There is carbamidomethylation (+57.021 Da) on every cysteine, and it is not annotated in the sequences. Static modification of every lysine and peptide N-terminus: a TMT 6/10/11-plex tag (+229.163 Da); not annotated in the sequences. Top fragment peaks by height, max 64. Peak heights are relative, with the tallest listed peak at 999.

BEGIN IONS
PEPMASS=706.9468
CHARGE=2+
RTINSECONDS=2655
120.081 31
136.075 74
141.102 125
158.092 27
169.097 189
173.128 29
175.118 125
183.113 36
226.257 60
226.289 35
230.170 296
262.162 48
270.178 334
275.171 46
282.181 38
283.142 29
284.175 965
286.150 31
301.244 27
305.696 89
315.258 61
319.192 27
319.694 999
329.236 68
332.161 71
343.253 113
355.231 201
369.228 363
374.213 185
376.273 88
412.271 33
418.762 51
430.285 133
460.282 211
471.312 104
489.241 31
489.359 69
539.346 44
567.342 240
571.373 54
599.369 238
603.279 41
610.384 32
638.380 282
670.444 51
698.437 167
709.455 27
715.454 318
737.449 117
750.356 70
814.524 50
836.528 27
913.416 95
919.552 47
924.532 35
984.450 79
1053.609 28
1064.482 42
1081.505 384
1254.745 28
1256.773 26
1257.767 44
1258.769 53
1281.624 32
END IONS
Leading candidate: LQQVPELK
Estimated confidence: very high
Other contenders: nothing close
Modified residues: only the fixed ones; Calculated mass: 1411.8804 Da; Mass error: -1.0 ppm; Share of listed intensity explained: 21%; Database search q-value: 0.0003; Protein: TBC1 domain family member 17 (TBC1D17, Q9HA65); Taxon: Homo sapiens; Precursor neutral mass: 1411.879 Da
Assignments:
* 715.454 = y4
* 230.170 = intact tag
* 599.369 = b3
* 698.437 = b4
* 343.253 = b1
* 471.312 = b2
* 376.273 = y1
* 489.359 = y2
* 315.258 = a1
* 571.373 = a3
* 670.444 = a4
* 814.524 = y5
* 924.532 = b6
* 1053.609 = y7-NH3

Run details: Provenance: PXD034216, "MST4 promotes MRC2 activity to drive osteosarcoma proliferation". Sampled organism(s): Homo sapiens. Sample conditions: strain: SaOS-2; material: osteosarcoma cells; tmt mix: MST4 overexpression and empty vector control, three replicates each. Protease: trypsin. Setup: Orbitrap Fusion, HCD.